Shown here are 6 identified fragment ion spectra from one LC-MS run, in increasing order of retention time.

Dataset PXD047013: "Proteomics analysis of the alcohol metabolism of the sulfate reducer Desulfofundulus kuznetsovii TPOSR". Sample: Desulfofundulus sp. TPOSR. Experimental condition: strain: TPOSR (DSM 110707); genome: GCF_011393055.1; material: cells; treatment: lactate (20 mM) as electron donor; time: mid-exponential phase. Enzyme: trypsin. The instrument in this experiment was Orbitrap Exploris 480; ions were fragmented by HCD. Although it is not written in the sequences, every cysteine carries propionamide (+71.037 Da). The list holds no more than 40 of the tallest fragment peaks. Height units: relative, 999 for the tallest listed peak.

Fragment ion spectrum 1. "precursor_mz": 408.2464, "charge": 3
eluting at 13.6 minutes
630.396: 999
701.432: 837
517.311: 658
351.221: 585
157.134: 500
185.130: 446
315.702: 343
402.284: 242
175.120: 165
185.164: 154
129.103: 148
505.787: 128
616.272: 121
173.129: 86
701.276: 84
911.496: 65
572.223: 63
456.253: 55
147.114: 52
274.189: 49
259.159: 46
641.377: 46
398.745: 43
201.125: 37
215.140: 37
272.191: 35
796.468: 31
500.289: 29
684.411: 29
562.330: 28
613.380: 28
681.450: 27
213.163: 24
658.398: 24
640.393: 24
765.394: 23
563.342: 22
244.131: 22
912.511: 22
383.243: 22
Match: VIVDDGIKHVK (prob. 90%)
Elemental formula: C55H95N15O16; Theoretical neutral mass: 1221.7081 Da; Cleavages seen: 7 of 10; Observed mass: 1221.717 Da
Fragment assignments: 147.114 -> y1; 383.243 -> y3; 681.450 -> y6; 796.468 -> y7; 398.745 -> y7^2+; 911.496 -> y8; 456.253 -> y8^2+; 505.787 -> y9^2+; 562.330 -> y10^2+; 213.163 -> b2; 129.103 -> y1-H2O; 185.164 -> a2

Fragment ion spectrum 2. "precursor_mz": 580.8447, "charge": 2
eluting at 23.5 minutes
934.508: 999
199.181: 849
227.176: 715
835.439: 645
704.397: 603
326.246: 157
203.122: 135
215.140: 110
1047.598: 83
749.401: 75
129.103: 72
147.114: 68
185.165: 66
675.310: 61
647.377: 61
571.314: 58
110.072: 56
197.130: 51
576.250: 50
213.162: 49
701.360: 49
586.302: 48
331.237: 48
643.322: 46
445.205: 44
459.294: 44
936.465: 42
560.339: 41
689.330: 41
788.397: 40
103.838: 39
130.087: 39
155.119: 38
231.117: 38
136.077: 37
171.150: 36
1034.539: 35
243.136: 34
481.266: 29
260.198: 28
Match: IIVMGSTQAIK (prob. 99%)
Elemental formula: C51H93N13O15S; Theoretical neutral mass: 1159.6635 Da; Cleavages seen: 10 of 10; From protein: DNA-binding transcriptional regulator, LysR family (SAMN02745219_01473, A0A1M6FHP0); Observed mass: 1159.675 Da
Fragment assignments: 147.114 -> y1; 260.198 -> y2; 331.237 -> y3; 459.294 -> y4; 560.339 -> y5; 647.377 -> y6; 704.397 -> y7; 835.439 -> y8; 934.508 -> y9; 1047.598 -> y10; 227.176 -> b2; 326.246 -> b3; 129.103 -> y1-H2O; 130.087 -> y1-NH3; 199.181 -> a2; 185.165 -> IV-CO internal; 203.122 -> VM-CO internal; 213.162 -> IV internal; 231.117 -> VM internal

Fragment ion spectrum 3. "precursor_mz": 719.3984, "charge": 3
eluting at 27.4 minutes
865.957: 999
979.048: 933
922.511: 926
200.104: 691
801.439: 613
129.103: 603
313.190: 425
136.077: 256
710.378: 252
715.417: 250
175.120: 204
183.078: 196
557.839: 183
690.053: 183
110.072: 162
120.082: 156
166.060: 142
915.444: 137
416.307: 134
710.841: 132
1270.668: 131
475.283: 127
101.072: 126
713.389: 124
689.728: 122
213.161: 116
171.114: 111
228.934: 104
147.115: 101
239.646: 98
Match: AQLIEGDVTDRGLSLGDKIR (prob. 90%)
Elemental formula: C91H158N28O32; Theoretical neutral mass: 2155.1597 Da; Cleavages seen: 8 of 19; From protein: Predicted transcriptional regulator with C-terminal CBS domains (SAMN02745219_02273, A0A1M6ICU8); Observed mass: 2155.173 Da
Fragment assignments: 175.120 -> y1; 416.307 -> y3; 557.839 -> y10^2+; 715.417 -> y13^2+; 801.439 -> y15^2+; 865.957 -> y16^2+; 922.511 -> y17^2+; 979.048 -> y18^2+; 200.104 -> b2; 313.190 -> b3; 183.078 -> b2-NH3; 713.389 -> precursor-H2O^3+; 171.114 -> GL internal; 101.072 -> Imm-Q

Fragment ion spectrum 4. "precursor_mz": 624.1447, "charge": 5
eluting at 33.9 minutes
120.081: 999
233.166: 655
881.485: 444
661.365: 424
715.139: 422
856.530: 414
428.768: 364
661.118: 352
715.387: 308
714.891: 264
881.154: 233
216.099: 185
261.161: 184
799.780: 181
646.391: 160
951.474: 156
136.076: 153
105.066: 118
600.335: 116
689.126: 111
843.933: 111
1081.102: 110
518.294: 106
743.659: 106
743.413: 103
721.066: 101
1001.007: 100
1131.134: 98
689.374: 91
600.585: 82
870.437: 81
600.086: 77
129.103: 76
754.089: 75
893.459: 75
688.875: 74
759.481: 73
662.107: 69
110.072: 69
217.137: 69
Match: FLSQPFHVAEQFTGRPGVYVPLKETIR (prob. 90%)
Elemental formula: C146H222N38O38; Theoretical neutral mass: 3115.6607 Da; Cleavages seen: 9 of 26; From protein: ATP synthase subunit beta (atpD, A0A1M6HP77); Observed mass: 3115.687 Da
Fragment assignments: 518.294 -> y4; 646.391 -> y5; 759.481 -> y6; 856.530 -> y7; 428.768 -> y7^2+; 1081.102 -> y19^2+; 721.066 -> y19^3+; 754.089 -> y20^3+; 799.780 -> y21^3+; 881.154 -> y23^3+; 261.161 -> b2; 233.166 -> a2; 216.099 -> SQ internal; 110.072 -> Imm-H; 120.081 -> Imm-F; 136.076 -> Imm-Y; 881.485 -> y23^3+ isotope

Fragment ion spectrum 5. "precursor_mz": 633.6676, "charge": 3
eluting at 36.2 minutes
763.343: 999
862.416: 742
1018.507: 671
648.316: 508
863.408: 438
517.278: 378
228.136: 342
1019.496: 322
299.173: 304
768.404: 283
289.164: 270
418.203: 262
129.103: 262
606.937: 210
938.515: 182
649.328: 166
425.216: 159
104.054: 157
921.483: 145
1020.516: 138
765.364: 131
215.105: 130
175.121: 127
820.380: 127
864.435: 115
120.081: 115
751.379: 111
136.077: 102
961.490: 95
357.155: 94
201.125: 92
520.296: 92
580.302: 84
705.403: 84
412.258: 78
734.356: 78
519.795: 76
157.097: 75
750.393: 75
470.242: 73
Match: LNALGGANGIGVVDMVENR (prob. 99%)
Elemental formula: C79H135N25O27S; Theoretical neutral mass: 1897.9680 Da; Cleavages seen: 13 of 18; From protein: Argininosuccinate synthase (argG, A0A1M6J1U4); Observed mass: 1897.981 Da
Fragment assignments: 175.121 -> y1; 289.164 -> y2; 418.203 -> y3; 517.278 -> y4; 648.316 -> y5; 763.343 -> y6; 862.416 -> y7; 961.490 -> y8; 1018.507 -> y9; 228.136 -> b2; 299.173 -> b3; 412.258 -> b4; 768.404 -> b9; 938.515 -> b11; 750.393 -> b9-H2O; 751.379 -> b9-NH3; 921.483 -> b11-NH3; 129.103 -> GV-CO internal; 157.097 -> GV internal; 215.105 -> VD internal; 104.054 -> Imm-M

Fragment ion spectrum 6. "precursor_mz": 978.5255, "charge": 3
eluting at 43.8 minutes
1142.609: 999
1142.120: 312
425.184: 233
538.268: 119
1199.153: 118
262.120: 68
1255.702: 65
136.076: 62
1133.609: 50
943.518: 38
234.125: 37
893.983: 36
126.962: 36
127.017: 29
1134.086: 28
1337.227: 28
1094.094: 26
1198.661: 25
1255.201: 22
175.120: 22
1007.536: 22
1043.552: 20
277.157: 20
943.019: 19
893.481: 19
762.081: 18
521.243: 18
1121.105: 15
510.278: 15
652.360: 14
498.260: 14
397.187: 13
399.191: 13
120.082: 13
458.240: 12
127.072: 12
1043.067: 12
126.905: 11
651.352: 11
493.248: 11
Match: NFYLIPTAEVPVTNLYREEILPGER (prob. 90%)
Elemental formula: C135H209N33O40; Theoretical neutral mass: 2932.5335 Da; Cleavages seen: 10 of 24; From protein: Serine--tRNA ligase (serS, A0A1M6LFE2); Observed mass: 2932.555 Da
Fragment assignments: 175.120 -> y1; 458.240 -> y4; 893.481 -> y15^2+; 943.019 -> y16^2+; 1007.536 -> y17^2+; 1043.067 -> y18^2+; 1142.120 -> y20^2+; 1198.661 -> y21^2+; 1255.201 -> y22^2+; 262.120 -> b2; 425.184 -> b3; 538.268 -> b4; 651.352 -> b5; 277.157 -> y5-H2O^2+; 1133.609 -> y20-NH3^2+; 521.243 -> b4-NH3; 234.125 -> a2; 397.187 -> a3; 510.278 -> a4; 399.191 -> PTAE internal; 498.260 -> PTAEV internal; 120.082 -> Imm-F; 136.076 -> Imm-Y; 893.983 -> y15^2+ isotope; 943.518 -> y16^2+ isotope; 1255.702 -> y22^2+ isotope